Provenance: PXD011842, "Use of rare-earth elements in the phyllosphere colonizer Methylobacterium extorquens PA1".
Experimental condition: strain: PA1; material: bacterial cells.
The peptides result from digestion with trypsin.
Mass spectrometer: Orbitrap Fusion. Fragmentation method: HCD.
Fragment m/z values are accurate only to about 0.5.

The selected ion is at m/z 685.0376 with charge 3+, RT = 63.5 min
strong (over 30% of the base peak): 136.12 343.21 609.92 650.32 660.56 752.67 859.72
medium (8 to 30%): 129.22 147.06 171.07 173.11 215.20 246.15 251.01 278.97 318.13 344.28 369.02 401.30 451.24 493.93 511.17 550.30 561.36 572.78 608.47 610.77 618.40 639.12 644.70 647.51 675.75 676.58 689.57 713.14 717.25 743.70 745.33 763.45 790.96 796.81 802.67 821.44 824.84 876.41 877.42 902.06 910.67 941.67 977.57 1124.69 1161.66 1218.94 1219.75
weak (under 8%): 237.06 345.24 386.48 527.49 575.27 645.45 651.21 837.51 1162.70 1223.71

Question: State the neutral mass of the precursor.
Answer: Take the m/z, subtract 1.00728, multiply what remains by 3, and you get 2052.091 Da.

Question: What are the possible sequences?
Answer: ATYDVALTPTHDQALIPVK
Posterior probability: 99%

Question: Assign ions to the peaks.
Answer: 136.12 immonium Y | 147.06 y1 | 173.11 b2 | 246.15 y2 | 318.13 b3-H2O | 343.21 y3 | 451.24 b4 | 511.17 y9++ | 550.30 b5 | 561.36 y10++ | 609.92 y11++ | 660.56 y12++ | 717.25 y13++ | 752.67 y14++ | 859.72 y16++

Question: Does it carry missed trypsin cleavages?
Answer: Zero.

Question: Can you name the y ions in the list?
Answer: y1, y2, y3, y9, y10, y11, y12, y13, y14 and y16.

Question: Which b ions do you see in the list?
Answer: b2, b4 and b5.